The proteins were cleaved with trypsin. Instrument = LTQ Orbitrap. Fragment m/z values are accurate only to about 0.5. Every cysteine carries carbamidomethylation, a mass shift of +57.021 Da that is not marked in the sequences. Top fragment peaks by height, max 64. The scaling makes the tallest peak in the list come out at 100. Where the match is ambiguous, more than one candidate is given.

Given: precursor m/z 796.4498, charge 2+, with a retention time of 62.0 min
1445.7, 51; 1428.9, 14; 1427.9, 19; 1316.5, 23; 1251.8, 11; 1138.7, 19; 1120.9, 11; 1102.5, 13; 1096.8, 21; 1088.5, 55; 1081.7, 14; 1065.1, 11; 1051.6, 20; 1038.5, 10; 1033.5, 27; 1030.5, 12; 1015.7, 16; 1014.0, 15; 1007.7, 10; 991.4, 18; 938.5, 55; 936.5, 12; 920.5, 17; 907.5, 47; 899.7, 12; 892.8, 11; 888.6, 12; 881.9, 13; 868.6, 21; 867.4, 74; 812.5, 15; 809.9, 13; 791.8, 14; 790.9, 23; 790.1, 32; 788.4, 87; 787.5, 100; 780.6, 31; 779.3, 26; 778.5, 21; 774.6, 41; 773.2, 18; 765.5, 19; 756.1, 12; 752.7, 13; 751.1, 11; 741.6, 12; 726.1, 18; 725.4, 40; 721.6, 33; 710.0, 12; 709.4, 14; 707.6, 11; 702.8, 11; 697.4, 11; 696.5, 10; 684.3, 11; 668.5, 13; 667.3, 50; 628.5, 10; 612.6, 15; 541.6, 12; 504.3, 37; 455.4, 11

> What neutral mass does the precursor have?
Take the m/z, subtract 1.00728, multiply what remains by 2, and you get 1590.885 Da.

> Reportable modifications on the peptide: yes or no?
No, none.

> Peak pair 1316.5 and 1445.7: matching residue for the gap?
The interval measures 129.2 and matches glutamate (E), residue mass 129.0.

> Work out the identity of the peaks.
504.3	y4
667.3	y5 +Y
780.6	y6 +I
867.4	y7 +S
938.5	y8 +A
1051.6	y9 +L
1138.7	y10 +S
1251.8	y11 +I
725.4	b8
812.5	b9 +S
1088.5	b11 +IY
1316.5	b13 +DL
1445.7	b14 +E
920.5	y8-H2O
707.6	b8-H2O
907.5	b10-H2O
787.5	parent-H2O++
668.5	y5 isotope

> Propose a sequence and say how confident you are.
AGIVISLASIYDLEK
Certainty: confident

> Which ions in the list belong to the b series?
b8, b9, b11, b13 and b14.

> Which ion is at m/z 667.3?
Identity of m/z 667.3: y5 - the last 5 residues (YDLEK), charge 1+.

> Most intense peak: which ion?
Peak at m/z 787.5, assigned parent-H2O++: the whole peptide after loss of water.